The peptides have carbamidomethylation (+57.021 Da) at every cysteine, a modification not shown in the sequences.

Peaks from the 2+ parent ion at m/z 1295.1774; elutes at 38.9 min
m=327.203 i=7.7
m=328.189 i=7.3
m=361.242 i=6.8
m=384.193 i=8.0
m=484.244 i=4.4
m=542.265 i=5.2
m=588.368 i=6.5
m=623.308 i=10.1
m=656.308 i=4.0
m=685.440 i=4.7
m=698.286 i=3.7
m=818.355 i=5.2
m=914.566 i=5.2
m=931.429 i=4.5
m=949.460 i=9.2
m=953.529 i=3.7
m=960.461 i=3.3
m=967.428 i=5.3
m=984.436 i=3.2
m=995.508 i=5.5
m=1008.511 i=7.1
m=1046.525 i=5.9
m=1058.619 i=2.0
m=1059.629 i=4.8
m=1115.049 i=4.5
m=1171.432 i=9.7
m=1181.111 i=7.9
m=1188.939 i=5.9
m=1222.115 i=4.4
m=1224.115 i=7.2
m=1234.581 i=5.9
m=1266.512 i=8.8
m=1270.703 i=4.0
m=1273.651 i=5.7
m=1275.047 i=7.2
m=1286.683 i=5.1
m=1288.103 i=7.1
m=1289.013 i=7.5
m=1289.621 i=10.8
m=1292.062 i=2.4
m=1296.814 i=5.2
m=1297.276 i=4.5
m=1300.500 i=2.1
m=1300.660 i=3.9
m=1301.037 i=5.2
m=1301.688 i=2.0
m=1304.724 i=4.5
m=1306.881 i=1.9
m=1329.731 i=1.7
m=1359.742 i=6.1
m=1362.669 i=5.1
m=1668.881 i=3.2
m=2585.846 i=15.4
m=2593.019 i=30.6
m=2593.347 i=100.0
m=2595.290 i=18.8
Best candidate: VEVMTNPSAAYRPDGSGGVINLITK - 0.90
Calculated mass: 2588.3268 Da
Precursor error: +5.2 ppm
Intensity explained: 13%
Bonds covered: 8 of 24
Species: Caulobacter vibrioides
Residues the ladder does not order: V1-E2, M4-R12, P13-D14, G15-S16, G17-I20, N21-L22, I23-T24
Labelled peaks: 1181.111 = y23++, 328.189 = b3, 361.242 = y3, 588.368 = y5, 542.265 = b5-H2O, 914.566 = y9, 1115.049 = b22++, 1222.115 = b24++, 656.308 = b6-H2O, 1270.703 = y13, 1058.619 = y11

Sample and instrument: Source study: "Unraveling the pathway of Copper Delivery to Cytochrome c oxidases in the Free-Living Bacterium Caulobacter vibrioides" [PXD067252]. Species sampled: Caulobacter vibrioides NA1000. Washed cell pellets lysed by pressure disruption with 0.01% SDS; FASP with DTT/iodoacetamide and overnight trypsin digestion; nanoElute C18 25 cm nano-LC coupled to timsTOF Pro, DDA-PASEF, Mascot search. Experimental condition: strain: NA1000; material: whole cells. Enzymatic digestion was performed using trypsin. Spectra were acquired on timsTOF Pro.